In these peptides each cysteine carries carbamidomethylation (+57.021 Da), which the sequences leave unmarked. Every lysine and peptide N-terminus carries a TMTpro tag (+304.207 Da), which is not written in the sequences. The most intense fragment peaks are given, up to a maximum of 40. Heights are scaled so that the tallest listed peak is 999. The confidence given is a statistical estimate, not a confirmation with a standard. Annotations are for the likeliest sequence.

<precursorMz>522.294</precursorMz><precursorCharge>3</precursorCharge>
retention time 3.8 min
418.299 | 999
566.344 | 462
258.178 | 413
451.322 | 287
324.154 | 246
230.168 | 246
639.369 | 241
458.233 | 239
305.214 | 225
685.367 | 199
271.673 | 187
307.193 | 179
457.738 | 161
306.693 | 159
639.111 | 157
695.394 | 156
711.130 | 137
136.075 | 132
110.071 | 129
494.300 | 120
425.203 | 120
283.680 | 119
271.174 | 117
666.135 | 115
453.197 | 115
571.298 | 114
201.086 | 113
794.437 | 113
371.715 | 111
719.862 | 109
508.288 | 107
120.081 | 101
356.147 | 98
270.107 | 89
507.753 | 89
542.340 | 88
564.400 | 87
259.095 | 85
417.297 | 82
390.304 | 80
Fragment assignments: y(2)²⁺ 283.680 | tag ion 305.214 | internal PPE 324.154 | internal PEE 356.147 | a(1) 390.304 | b(1) 418.299 | y(1) 451.322 | internal PPEE 453.197 | y(2) 566.344 | y(3) 695.394
Peptide: LPPEEEDK (confidence 0.95)
Molecular formula: C57[13C]14H115N11[15N]4O23
Matched intensity: 39%
Bonds covered: 4 of 7
Specificity: one end was not made by the enzyme

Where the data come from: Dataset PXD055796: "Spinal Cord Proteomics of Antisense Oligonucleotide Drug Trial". Origin (species): Homo sapiens. Recorded for this sample: run type: fraction series; material: spinal cord tissue; extract: high-pH reversed-phase peptide fraction; fraction: 49. Digestion enzyme: trypsin. Spectra were recorded on Orbitrap Astral using HCD fragmentation.